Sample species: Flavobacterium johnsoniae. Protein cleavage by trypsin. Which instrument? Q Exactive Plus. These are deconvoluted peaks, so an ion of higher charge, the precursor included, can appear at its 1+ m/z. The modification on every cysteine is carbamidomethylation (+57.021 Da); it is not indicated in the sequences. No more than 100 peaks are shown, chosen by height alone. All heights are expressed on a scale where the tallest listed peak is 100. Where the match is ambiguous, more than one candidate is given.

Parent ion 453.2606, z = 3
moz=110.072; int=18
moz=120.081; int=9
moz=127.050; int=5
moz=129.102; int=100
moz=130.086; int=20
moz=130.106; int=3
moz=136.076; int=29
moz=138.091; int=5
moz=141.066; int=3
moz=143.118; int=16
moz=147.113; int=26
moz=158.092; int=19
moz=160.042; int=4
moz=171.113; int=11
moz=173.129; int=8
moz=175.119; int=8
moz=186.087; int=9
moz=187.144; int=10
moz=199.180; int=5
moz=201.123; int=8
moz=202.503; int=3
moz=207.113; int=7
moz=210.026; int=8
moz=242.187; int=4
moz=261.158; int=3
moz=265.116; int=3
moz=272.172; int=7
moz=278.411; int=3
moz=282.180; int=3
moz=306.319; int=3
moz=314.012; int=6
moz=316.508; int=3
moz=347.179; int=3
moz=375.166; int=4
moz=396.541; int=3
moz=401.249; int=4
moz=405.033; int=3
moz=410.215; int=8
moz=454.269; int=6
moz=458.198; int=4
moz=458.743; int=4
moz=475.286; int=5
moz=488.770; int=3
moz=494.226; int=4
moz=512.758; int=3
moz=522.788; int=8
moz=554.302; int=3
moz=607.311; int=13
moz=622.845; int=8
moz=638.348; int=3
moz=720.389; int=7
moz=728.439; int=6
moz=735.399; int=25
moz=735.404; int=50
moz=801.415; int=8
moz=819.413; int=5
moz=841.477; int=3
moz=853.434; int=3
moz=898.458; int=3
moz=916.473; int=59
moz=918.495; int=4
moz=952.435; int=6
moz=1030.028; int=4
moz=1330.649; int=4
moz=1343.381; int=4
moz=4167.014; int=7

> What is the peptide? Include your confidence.
#1 ISLKPNETQTVK (prob. 99%)

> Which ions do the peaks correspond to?
147.11 (y1) | 475.29 (y4) | 819.41 (y7) | 410.22 (y7++) | 916.47 (y8) | 458.74 (y8++) | 522.79 (y9++) | 622.85 (y11++) | 201.12 (b2) | 129.10 (y1-H2O) | 130.09 (y1-NH3) | 801.42 (y7-H2O) | 898.46 (y8-H2O) | 173.13 (a2) | 130.11 (y1-H2O 13C)

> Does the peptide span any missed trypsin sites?
It has none.

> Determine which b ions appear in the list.
b2.

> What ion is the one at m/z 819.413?
m/z: 819.413 | Ion: y7 | Description: the last 7 residues (NETQTVK), charge 1+

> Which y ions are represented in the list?
y1, y4, y7, y8, y9 and y11.